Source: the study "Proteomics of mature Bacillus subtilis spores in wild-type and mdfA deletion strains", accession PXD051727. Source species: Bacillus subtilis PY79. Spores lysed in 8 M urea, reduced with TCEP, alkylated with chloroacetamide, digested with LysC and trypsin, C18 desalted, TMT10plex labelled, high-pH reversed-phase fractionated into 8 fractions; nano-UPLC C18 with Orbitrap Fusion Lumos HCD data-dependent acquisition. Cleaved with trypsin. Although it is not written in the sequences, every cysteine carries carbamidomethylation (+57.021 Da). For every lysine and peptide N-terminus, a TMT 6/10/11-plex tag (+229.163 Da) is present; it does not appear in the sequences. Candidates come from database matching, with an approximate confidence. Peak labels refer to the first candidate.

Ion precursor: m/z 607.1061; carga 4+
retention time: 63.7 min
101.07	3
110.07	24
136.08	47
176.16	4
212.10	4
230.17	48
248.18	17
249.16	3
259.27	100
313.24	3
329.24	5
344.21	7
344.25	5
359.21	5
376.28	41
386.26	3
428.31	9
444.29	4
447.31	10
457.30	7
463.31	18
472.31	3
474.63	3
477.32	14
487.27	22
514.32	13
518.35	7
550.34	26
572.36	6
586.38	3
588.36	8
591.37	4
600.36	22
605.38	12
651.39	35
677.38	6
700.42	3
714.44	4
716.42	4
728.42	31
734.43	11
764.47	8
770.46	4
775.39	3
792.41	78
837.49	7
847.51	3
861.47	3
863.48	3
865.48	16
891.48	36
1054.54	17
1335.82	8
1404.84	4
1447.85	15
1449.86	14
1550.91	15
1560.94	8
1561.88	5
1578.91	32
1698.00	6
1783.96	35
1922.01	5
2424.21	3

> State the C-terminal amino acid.
Lysine (K).

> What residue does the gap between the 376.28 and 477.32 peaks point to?
The distance between the peaks is 101.04, which fits the residue mass of threonine (T), 101.05.

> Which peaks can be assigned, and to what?
y1+ 376.28; y2+ 477.32; y3+ 605.38; y4+ 734.43; y5+ 847.51; y8+ 1447.85; y9+ 1560.94; y10+ 1698.00; b1+ 359.21; b2+ 487.27; b3+ 600.36; b4+ 728.42; b5+ 865.48; b7+ 1335.82; b8+ 1449.86; b9+ 1578.91; y3-NH3+ 588.36; y4-H2O+ 716.42; b9-NH3+ 1561.88; b10-H2O++ 837.49; a3+ 572.36; a4+ 700.42; a9+ 1550.91; internal LKNE 714.44; immonium Q 101.07; immonium H 110.07; whole tag 230.17

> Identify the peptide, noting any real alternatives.
EQLQHLKNELEQTK
Probability correct: 0.99
Probably mixed in: NIGYDVYLTSSK, charge 3, m/z 606.67; its peaks: b2+ 457.30; y2+ 463.31; b3+ 514.32; y3+ 550.34; y4+ 651.39; b4+ 677.38; y5+ 764.47; b5+ 792.41; b6+ 891.48; b7+ 1054.54